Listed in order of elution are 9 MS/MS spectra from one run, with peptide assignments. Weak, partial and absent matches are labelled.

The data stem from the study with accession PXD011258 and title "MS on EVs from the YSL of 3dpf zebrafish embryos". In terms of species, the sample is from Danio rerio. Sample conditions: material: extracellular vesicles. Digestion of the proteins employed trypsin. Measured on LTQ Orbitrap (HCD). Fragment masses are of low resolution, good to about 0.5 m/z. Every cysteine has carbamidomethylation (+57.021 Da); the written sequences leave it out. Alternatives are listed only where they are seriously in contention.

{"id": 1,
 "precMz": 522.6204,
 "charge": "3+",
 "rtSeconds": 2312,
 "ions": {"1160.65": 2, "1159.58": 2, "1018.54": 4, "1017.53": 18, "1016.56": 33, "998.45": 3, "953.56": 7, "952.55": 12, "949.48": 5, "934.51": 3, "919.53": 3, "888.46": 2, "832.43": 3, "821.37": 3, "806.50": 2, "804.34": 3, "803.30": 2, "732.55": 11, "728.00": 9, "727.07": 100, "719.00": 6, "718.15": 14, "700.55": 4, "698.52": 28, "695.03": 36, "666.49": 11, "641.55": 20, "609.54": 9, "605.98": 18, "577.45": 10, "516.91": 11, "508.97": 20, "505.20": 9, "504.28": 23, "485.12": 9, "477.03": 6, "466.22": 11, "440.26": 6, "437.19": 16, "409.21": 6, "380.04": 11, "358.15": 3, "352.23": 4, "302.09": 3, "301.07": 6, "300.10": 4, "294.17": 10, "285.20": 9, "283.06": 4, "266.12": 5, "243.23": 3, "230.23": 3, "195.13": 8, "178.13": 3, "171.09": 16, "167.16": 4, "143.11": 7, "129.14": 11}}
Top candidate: LGNAGHPSSLKPIM(+15.99)K 0.99
Intensity explained: 62%
Bonds covered: 13 of 14
Species: Danio rerio
Stretches of unproven order: M14-K15
Fragment annotation: 129.14 [y1-H2O]; 143.11 [a2]; 171.09 [b2]; 285.20 [b3]; 294.17 [y2]; 466.22 [y13(3+)]; 485.12 [y14(3+)]; 504.28 [y4]; 505.20 [y4 M+1]; 508.97 [y9(2+)]; 516.91 [prec-H2O(3+)]; 577.45 [y10(2+)]; 605.98 [y11(2+)]; 641.55 [y12(2+)]; 698.52 [y13(2+)]; 727.07 [y14(2+)]; 803.30 [b9-H2O]; 804.34 [b9-NH3]; 821.37 [b9]; 832.43 [y7]; 919.53 [y8]; 934.51 [b10]; 1016.56 [y9]; 1017.53 [y9 M+1]; 1159.58 [b12]

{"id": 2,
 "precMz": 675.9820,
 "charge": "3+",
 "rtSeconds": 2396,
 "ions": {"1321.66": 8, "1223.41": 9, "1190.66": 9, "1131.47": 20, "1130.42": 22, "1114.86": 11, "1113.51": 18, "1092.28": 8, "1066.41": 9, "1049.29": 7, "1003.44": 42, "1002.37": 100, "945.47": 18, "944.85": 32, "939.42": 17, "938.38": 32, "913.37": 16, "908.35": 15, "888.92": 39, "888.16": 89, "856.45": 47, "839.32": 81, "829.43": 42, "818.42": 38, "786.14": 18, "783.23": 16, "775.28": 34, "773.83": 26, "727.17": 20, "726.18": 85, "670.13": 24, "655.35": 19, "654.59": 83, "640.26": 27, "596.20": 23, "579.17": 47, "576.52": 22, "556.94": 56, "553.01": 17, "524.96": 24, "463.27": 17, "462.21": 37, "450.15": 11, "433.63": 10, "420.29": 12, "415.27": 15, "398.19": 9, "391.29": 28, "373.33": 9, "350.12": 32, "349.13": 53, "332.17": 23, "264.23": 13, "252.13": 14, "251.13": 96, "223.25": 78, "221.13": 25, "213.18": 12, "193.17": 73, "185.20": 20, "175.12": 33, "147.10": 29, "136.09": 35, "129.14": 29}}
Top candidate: HLVEN(+0.98)NKDM(+15.99)VHDDAPFK 0.50; or HLVENN(+0.98)KDM(+15.99)VHDDAPFK 0.35
Too few site-determining ions to place the modification firmly.
Species: Danio rerio
Fragment annotation under the best match: 129.14 [y1-H2O]; 147.10 [y1]; 223.25 [a2]; 251.13 [b2]; 332.17 [b3-H2O]; 391.29 [y3]; 415.27 [y7(2+)]; 462.21 [y4]; 596.20 [y10(2+)]; 670.13 [prec-H2O(3+)]; 773.83 [b13-H2O(2+)]; 783.23 [b13(2+)]; 818.42 [b14(2+) or b7-H2O]; 829.43 [y7]; 839.32 [y14(2+)]; 888.16 [y15(2+)]; 944.85 [y16(2+)]

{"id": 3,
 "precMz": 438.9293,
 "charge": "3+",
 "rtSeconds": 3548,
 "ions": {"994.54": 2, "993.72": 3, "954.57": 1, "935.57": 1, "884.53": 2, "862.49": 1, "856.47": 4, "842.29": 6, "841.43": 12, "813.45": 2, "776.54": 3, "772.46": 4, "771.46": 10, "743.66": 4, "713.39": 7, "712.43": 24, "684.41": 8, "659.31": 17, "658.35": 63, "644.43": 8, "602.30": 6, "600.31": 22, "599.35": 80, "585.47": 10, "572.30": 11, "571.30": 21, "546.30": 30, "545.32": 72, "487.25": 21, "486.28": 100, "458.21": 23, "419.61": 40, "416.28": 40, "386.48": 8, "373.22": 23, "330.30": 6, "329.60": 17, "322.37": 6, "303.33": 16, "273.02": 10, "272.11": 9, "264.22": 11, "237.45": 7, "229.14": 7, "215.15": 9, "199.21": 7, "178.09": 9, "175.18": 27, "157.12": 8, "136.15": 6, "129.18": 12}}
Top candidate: TGLNSALLLQ(+0.98)KR 0.90
Intensity explained: 36%
Bonds covered: 6 of 11
Species: Danio rerio
Stretches of unproven order: T1-L3, N4-A6, L9-Q10
Fragment annotation: 157.12 [y1-H2O]; 175.18 [y1]; 272.11 [b3]; 273.02 [b6(2+) or y4(2+)]; 303.33 [y2]; 329.60 [b7(2+) or y5(2+)]; 386.48 [y6(2+) or y10(3+)]; 545.32 [y4]; 546.30 [y4 M+1]; 571.30 [b11(2+)]; 658.35 [y5]; 659.31 [y5 M+1]; 771.46 [y6]; 772.46 [y6 M+1]

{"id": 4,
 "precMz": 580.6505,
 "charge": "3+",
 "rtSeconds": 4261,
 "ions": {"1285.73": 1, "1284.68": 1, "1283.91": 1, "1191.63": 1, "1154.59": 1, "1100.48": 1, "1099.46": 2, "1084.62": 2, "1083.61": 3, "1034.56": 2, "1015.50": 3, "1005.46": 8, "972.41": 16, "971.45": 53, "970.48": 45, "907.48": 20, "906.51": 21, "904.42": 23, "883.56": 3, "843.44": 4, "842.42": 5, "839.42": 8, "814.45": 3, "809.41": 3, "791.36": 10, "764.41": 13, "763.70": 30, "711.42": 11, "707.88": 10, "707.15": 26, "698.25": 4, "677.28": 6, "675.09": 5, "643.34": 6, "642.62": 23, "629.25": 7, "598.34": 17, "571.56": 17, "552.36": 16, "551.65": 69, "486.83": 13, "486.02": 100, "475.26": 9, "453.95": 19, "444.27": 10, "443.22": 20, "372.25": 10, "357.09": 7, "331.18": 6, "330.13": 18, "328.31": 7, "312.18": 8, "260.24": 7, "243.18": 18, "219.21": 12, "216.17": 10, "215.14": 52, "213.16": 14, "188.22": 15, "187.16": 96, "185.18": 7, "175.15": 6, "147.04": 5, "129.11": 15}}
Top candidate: none found

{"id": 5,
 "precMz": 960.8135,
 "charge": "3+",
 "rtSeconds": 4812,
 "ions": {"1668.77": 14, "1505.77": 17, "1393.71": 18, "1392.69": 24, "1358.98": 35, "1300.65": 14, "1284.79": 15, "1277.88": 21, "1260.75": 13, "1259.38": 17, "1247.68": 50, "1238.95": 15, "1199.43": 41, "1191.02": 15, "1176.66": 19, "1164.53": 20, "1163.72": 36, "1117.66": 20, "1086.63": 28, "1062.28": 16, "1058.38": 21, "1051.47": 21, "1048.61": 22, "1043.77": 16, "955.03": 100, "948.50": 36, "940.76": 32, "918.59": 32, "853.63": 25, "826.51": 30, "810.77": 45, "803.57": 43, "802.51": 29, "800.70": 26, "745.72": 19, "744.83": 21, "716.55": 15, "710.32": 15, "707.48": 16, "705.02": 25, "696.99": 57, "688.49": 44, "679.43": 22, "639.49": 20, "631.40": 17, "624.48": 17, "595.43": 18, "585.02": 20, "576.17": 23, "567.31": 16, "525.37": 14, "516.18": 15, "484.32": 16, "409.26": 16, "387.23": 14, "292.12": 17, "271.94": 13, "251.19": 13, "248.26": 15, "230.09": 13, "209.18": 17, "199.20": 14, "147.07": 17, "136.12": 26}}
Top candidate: none found

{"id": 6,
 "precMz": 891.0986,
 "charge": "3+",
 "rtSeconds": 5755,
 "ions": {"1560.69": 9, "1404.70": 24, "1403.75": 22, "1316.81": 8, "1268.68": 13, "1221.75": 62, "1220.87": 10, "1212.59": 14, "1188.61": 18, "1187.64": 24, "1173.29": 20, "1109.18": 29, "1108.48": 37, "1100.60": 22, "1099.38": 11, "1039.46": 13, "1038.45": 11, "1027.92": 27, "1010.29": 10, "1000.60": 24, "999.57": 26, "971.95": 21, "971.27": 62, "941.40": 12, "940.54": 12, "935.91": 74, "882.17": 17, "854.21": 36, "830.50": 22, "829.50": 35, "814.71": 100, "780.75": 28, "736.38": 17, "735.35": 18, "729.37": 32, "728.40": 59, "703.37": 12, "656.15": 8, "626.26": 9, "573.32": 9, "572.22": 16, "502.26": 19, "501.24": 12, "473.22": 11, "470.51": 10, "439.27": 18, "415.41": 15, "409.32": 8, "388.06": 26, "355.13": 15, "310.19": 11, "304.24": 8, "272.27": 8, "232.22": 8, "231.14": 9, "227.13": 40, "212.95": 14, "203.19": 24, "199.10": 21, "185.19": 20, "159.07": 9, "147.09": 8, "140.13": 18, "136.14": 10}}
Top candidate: unknown

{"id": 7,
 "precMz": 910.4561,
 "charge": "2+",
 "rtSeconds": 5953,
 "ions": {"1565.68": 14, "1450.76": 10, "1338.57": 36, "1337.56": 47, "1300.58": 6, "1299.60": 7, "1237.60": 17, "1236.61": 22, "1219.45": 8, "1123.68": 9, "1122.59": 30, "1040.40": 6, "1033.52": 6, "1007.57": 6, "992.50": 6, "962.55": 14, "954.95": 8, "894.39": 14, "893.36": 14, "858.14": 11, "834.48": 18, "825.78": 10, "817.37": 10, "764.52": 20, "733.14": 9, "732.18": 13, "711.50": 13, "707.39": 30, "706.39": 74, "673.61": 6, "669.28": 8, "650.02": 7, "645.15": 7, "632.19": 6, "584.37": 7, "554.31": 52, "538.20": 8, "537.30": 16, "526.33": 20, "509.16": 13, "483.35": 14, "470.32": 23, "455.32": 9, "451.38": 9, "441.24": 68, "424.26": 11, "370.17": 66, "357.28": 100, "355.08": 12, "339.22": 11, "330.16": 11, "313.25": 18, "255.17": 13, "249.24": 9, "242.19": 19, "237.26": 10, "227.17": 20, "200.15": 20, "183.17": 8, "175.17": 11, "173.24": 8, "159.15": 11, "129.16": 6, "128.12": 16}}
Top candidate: (+42.01)-IVDITNCQQPASLYR 0.85
Intensity explained: 46%
Bonds covered: 10 of 14
Species: Danio rerio
Stretches of unproven order: I1-V2, P10-S12, L13-Y14
Fragment annotation: 128.12 [a1]; 175.17 [y1]; 227.17 [a2]; 237.26 [b2-H2O]; 255.17 [b2]; 370.17 [b3]; 451.38 [y3]; 455.32 [a4]; 483.35 [b4]; 584.37 [b5]; 669.28 [y11(2+)]; 706.39 [y6]; 707.39 [y6 M+1]; 817.37 [y7-NH3]; 834.48 [y7]; 962.55 [y8]; 1122.59 [y9]; 1123.68 [y9 M+1]; 1219.45 [y10-NH3]; 1236.61 [y10]; 1237.60 [y10 M+1]; 1337.56 [y11]; 1338.57 [y11 M+1]; 1450.76 [y12]; 1565.68 [y13]

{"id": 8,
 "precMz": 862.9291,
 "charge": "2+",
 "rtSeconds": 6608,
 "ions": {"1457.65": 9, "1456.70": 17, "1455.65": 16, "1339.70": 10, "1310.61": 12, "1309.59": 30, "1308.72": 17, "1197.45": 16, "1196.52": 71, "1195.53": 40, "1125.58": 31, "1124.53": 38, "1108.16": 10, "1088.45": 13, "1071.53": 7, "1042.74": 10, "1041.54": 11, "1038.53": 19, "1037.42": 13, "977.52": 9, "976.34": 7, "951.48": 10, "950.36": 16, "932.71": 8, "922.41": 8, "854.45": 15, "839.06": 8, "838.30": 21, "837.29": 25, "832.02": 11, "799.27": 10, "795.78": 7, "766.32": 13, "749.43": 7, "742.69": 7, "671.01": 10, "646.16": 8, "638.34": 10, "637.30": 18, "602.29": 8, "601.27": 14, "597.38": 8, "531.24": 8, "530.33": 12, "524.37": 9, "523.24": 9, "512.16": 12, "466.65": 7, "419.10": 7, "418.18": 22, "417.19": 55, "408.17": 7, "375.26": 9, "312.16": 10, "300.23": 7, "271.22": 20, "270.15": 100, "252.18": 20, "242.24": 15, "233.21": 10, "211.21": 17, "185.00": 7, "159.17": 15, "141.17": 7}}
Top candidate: (+42.01)-VQFIASSIAENDNFK 0.85
Intensity explained: 52%
Bonds covered: 11 of 14
Species: Danio rerio
Stretches of unproven order: V1-Q2, N13-K15
Fragment annotation: 242.24 [a2]; 252.18 [b2-H2O]; 270.15 [b2]; 408.17 [y3]; 417.19 [b3]; 418.18 [b3 M+1]; 466.65 [y8-H2O(2+)]; 523.24 [y4]; 530.33 [b4]; 601.27 [b5]; 637.30 [y5]; 766.32 [y6]; 837.29 [y7]; 950.36 [y8]; 951.48 [y8 M+1]; 1037.42 [y9]; 1071.53 [b10-NH3]; 1088.45 [b10]; 1124.53 [y10]; 1125.58 [y10 M+1]; 1195.53 [y11]; 1308.72 [y12]; 1455.65 [y13]; 1456.70 [y13 M+1]

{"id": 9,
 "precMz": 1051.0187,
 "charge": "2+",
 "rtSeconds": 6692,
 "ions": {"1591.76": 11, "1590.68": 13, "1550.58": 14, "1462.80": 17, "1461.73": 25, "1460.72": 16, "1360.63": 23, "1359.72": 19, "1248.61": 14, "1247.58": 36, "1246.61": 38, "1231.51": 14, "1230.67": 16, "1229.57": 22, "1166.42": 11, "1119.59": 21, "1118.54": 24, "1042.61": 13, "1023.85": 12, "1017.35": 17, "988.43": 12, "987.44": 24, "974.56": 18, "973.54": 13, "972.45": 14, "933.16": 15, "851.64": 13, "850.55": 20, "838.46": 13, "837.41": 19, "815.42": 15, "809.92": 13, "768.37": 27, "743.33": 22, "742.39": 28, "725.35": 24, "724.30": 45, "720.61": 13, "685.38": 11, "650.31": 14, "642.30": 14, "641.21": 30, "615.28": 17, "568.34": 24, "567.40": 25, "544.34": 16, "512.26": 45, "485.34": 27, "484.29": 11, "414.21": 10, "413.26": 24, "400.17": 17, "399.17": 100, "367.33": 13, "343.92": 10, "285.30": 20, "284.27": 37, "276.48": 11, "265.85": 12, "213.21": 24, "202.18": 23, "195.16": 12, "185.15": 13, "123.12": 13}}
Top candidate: (+26.02)-VSADLETIQMTASLAMHEK 0.90
Intensity explained: 56%
Bonds covered: 13 of 18
Species: Danio rerio
Stretches of unproven order: V1-S2, T11-A12, S13-L14, H17-K19
Fragment annotation: 185.15 [a2]; 195.16 [b2-H2O]; 213.21 [b2]; 284.27 [b3]; 399.17 [b4]; 400.17 [b4 M+1]; 413.26 [y3]; 484.29 [a5]; 512.26 [b5]; 544.34 [y4]; 615.28 [y5]; 641.21 [b6]; 642.30 [b6 M+1]; 724.30 [b7-H2O]; 725.35 [b7-H2O M+1]; 742.39 [b7]; 815.42 [y7]; 837.41 [b8-H2O]; 838.46 [b8-H2O M+1]; 987.44 [y9]; 988.43 [y9 M+1]; 1118.54 [y10]; 1119.59 [y10 M+1]; 1229.57 [y11-NH3]; 1230.67 [y11-NH3 M+1]; 1246.61 [y11]; 1247.58 [y11 M+1]; 1359.72 [y12]; 1460.72 [y13]